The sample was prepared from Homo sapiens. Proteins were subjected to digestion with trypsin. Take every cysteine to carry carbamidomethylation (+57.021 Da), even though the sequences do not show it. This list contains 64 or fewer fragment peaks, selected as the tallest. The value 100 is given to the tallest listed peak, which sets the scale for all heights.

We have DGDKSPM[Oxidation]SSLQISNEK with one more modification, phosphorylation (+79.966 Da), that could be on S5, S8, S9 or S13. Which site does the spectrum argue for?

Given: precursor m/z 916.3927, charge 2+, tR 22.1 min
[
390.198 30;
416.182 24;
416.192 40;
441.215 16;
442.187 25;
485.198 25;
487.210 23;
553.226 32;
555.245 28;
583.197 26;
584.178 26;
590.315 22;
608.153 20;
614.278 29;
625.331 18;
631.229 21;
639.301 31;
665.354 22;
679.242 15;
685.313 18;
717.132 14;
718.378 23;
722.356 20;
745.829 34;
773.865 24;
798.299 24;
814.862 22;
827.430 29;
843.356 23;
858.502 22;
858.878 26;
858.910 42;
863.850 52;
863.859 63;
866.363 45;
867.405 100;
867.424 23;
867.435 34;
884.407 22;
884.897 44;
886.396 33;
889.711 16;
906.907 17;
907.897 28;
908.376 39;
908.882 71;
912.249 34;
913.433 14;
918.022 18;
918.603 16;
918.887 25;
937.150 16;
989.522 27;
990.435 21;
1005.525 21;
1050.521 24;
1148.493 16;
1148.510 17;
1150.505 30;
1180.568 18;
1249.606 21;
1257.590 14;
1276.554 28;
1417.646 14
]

The ion evidence from y9+ at 1005.525 and y11+ at 1249.606 matches a modified S5 and not a modification on S8. Fits S5, not S9: y9+ at 1005.525 and y11+ at 1249.606. Evidence: y5+ at 590.315, y6+ at 718.378 and y11+ at 1249.606. Fits S5. Does not fit S13. S5 is the modified position, so the peptide reads DGDKS[Phospho]PM[Oxidation]SSLQISNEK.

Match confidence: 0.99
What each peak is: 867.405 is prec-H3PO4++; 390.198 is y3+; 907.897 is prec-NH3++; 858.878 is y15++; 485.198 is b5-H3PO4+; 416.182 is b4+; 843.356 is b15++; 718.378 is y6+; 590.315 is y5+; 1249.606 is y11+; 1005.525 is y9+; 1257.590 is b12-H3PO4+